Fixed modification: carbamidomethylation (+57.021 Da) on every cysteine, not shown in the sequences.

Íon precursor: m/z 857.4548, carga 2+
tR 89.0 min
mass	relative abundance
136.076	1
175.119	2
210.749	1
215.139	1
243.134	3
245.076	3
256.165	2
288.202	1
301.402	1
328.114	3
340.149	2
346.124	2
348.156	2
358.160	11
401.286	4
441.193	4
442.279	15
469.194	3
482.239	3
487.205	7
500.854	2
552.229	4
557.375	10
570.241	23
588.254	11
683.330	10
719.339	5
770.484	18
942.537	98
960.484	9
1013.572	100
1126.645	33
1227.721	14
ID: [Formyl]-TLDETLAGDNVGVLLR (favoured)
Matched peaks: 175.12 (y_1), 215.14 (a_2), 243.13 (b_2), 245.08 (DE internal), 256.17 (VGV internal), 288.20 (y_2), 328.11 (DET-H2O internal), 340.15 (b_3-H2O), 346.12 (DET internal), 358.16 (b_3), 401.29 (y_3), 469.19 (b_4-H2O), 487.21 (b_4), 557.38 (y_5), 570.24 (b_5-H2O), 588.25 (b_5), 683.33 (b_6-H2O), 770.48 (y_7), 942.54 (y_9), 1013.57 (y_10), 1126.65 (y_11)

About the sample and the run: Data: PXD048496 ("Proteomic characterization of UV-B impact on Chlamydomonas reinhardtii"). Origin (species): Chlamydomonas reinhardtii. Sample details: material: cells, membrane-enriched pellet; treatment: control (UV-B blocked); time: 16 h; medium: High Salt Medium. Protease for the digest: trypsin. Instrument = Q Exactive HF.